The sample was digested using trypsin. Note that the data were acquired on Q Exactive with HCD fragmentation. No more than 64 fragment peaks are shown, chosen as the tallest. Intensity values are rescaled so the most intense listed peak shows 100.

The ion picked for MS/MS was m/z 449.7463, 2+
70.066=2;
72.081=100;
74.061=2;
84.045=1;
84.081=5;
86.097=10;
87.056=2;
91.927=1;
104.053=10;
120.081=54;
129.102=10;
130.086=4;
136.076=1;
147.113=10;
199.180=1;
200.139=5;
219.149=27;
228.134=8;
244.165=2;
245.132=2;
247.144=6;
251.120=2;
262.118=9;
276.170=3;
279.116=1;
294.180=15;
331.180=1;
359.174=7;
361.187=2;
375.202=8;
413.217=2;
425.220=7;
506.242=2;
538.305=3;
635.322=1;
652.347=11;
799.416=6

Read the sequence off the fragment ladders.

Precursor m/z = 449.7463, charge = 2+, neutral mass = 897.478 Da.

We read the y series from the C-terminus, starting from water plus a proton (19.018):
y1 147.113: +128.095 = K
y2 294.180: +147.067 = F
y3 425.220: +131.040 = M
y4 538.305: +113.085 = L/I
y5 652.347: +114.042 = N
y6 799.416: +147.069 = F
Subtract the last y ion from the whole peptide (MH+): 99.07 = V

The b ladder begins at 1.007 (a proton) and is read from the N-terminus:
b2 247.144: +246.137 = possibly F + V
b3 361.187: +114.043 = N

Answer: the peptide is VFNLMFK, with calculated mass 897.478 Da. Note that the steps do not separate L from I.

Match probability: 99%
Fragment matches: [(72.081, "Imm-V"), (120.081, "Imm-F"), (219.149, "a2"), (294.180, "y2"), (652.347, "y5"), (86.097, "Imm-L/I"), (104.053, "Imm-M"), (129.102, "y1-H2O"), (147.113, "y1"), (262.118, "internal FN"), (228.134, "internal NL"), (375.202, "internal FNL"), (359.174, "internal NLM"), (425.220, "y3"), (799.416, "y6"), (247.144, "b2"), (84.081, "Imm-K-NH3"), (200.139, "internal NL-CO"), (130.086, "y1-NH3"), (538.305, "y4"), (276.170, "y2-H2O"), (87.056, "Imm-N"), (506.242, "internal FNLM"), (251.120, "internal MF-CO"), (361.187, "b3"), (245.132, "internal LM"), (635.322, "y5-NH3"), (279.116, "internal MF")]